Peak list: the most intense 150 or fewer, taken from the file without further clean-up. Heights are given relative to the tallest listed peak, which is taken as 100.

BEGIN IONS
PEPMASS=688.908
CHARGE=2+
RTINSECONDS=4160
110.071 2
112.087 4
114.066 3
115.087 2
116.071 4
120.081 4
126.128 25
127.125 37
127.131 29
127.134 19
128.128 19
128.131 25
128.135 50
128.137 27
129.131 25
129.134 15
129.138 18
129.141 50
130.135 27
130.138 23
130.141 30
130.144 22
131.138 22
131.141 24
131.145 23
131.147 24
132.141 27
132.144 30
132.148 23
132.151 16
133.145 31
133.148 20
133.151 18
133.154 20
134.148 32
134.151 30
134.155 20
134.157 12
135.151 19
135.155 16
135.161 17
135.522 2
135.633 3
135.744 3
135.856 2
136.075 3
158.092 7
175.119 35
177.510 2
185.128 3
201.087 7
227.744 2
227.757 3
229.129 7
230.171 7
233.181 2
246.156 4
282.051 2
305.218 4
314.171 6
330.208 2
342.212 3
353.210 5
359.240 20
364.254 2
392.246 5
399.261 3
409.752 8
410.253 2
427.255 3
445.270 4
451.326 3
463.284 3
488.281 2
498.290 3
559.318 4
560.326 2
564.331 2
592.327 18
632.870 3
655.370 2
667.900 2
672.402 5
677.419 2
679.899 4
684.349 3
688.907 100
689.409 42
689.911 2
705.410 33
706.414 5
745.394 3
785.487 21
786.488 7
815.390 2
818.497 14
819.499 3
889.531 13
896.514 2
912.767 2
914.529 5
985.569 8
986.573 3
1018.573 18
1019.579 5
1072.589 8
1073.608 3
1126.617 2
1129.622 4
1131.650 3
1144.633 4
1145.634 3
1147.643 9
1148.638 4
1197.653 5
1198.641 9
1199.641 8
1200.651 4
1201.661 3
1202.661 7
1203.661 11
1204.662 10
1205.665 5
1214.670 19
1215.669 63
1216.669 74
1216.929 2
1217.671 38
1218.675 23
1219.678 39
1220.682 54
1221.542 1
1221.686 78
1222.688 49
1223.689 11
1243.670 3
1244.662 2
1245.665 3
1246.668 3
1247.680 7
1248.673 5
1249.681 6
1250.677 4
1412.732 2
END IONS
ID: [+304.2071]-SAEILAEIAR
Match probability: 99%
Mods: a TMTpro tag on the N-terminus
Molecular formula: C54[13C]7H106N14[15N]2O19
Calculated monoisotopic mass: 1375.7996 Da
Explained intensity: 65%
Backbone bonds with an ion: 9 of 9
Protein match: Anamorsin (CIAPIN1, Q6FI81)
Position in protein: 76-85
Species: Homo sapiens
Precursor neutral mass: 1375.801 Da
Peak labels: 112.087 is imm(R-NH3) | 126.128 is tag reporter | 127.125 is tag reporter | 127.131 is tag reporter | 127.134 is tag reporter | 128.128 is tag reporter | 128.131 is tag reporter | 128.135 is tag reporter | 128.137 is tag reporter | 129.131 is tag reporter | 129.134 is tag reporter | 129.138 is tag reporter | 129.141 is tag reporter | 130.135 is tag reporter | 130.138 is tag reporter | 130.141 is tag reporter | 130.144 is tag reporter | 131.138 is tag reporter | 131.141 is tag reporter | 131.145 is tag reporter | 131.147 is tag reporter | 132.141 is tag reporter | 132.144 is tag reporter | 132.148 is tag reporter | 132.151 is tag reporter | 133.145 is tag reporter | 133.148 is tag reporter | 133.151 is tag reporter | 133.154 is tag reporter | 134.148 is tag reporter | 134.151 is tag reporter | 134.155 is tag reporter | 134.157 is tag reporter | 135.151 is tag reporter | 135.155 is tag reporter | 135.161 is tag reporter | 158.092 is y1-NH3 | 175.119 is y1 | 229.129 is y2-NH3 | 246.156 is y2 | 314.171 is internal AEI | 342.212 is y3-NH3 | 359.240 is y3 | 364.254 is a1 | 392.246 is b1 | 427.255 is internal AEIL | 445.270 is b2-H2O | 463.284 is b2 | 488.281 is y4 | 559.318 is y5 | 560.326 is y5 M+1 | 564.331 is a3 | 592.327 is b3 | 655.370 is y6-NH3 | 672.402 is y6 | 677.419 is a4 | 679.899 is p-H2O 2+ | 688.907 is p 2+ | 689.409 is p 2+ M+1 | 689.911 is p 2+ M+2 | 705.410 is b4 | 706.414 is b4 M+1 | 785.487 is y7 | 786.488 is y7 M+1 | 818.497 is b5 | 819.499 is b5 M+1 | 889.531 is b6 | 896.514 is y8-H2O | 914.529 is y8 | 985.569 is y9 | 986.573 is y9 M+1 | 1018.573 is b7 | 1019.579 is b7 M+1 | 1131.650 is b8

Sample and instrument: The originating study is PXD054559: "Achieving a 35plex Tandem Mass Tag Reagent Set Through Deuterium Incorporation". In terms of species, the sample is from Homo sapiens. Sample conditions: material: cells. Protease: trypsin. Fragmented using HCD.